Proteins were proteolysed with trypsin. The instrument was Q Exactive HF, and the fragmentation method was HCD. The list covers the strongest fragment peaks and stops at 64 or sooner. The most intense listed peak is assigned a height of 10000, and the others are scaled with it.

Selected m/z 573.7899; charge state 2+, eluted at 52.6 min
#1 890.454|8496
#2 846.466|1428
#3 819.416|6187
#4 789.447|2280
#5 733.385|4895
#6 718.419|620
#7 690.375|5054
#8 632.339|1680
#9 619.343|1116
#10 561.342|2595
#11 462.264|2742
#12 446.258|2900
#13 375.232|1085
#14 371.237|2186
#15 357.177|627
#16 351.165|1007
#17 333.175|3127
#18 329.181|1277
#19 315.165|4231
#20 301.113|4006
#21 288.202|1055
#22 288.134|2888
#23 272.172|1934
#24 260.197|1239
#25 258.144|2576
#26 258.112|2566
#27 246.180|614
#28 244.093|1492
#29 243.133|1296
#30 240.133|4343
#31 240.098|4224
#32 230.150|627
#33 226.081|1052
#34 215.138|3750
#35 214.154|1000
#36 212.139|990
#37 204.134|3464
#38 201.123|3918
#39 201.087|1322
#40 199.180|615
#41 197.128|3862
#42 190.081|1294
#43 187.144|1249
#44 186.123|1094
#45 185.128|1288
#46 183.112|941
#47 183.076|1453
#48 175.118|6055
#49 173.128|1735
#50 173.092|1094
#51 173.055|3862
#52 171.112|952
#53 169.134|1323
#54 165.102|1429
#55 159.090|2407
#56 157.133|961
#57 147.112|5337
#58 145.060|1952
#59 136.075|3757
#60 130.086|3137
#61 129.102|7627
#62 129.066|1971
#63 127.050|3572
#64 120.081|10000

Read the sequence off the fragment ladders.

The uncharged mass of the precursor at m/z 573.7899 (2+) is 1145.565 Da.

Beginning at water plus a proton (19.018), read the y ions from the C-terminus:
y1 147.112: +128.094 = K
y2 204.134: +57.022 = G
y3 333.175: +129.041 = E
y4 446.258: +113.083 = L/I
y5 632.339: +186.081 = W
y6 733.385: +101.046 = T
y7 846.466: +113.081 = L/I
From the last y ion up to MH+: 300.11 = possibly H + Y, or N + W (order not shown)

Reading from the N-terminal end, the b series starts at a proton (1.007):
b2 173.055: +172.048 = possibly D + G (order not shown)
b3 301.113: +128.058 = Q

These steps get as far as [172.048]QLTWLEGK, leaving the gaps open. L is written for L/I.

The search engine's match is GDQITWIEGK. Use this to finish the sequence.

- GD: calculated 172.048, observed 172.048
Peptide mass: 1145.572 Da (calculated).

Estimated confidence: 99%
Peak annotations: 129.10 = y1-H2O, 130.09 = y1-NH3, 145.06 = a2, 147.11 = y1, 159.09 = W immonium, 173.06 = b2, 186.12 = y2-H2O, 204.13 = y2, 301.11 = b3, 315.17 = y3-H2O, 333.18 = y3, 357.18 = internal DQI, 446.26 = y4, 632.34 = y5, 733.39 = y6, 846.47 = y7